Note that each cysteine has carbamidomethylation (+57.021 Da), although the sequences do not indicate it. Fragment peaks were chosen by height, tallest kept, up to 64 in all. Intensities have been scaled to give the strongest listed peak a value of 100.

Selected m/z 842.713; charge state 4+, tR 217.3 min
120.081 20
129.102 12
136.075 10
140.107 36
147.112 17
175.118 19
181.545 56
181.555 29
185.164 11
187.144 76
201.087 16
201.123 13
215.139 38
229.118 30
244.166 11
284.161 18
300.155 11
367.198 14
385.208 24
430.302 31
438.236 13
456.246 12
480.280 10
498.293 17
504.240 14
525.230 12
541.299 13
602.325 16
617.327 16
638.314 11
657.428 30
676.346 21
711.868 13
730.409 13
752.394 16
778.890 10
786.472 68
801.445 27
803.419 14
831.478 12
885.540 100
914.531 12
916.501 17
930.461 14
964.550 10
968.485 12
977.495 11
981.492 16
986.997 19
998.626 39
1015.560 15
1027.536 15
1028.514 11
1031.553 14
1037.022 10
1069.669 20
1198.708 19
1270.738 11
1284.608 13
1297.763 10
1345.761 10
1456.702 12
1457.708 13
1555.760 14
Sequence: TLSTIATSTDAASVVHSTDLVVEAIVENLK(prop)VK (40%)
Identified fragments:
147.11: y1 +K
430.30: y3 +K(prop)V
657.43: y5 +NL
786.47: y6 +E
885.54: y7 +V
998.63: y8 +I
1069.67: y9 +A
1198.71: y10 +E
1297.76: y11 +V
215.14: b2 +TL
129.10: y1-18
284.16: b3-18
385.21: b4-18
498.29: b5-18
977.50: b20-18^2
187.14: a2
201.09: internal EA
201.12: internal LS
229.12: internal DL
300.16: internal VEA
456.25: internal IVEN
541.30: internal ENLK(prop)

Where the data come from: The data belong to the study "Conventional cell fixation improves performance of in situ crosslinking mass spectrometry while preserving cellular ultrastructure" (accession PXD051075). Species listed for the study: Escherichia coli and Homo sapiens. Proteins were proteolysed with trypsin. Fragmentation by HCD; spectra measured on Orbitrap Eclipse.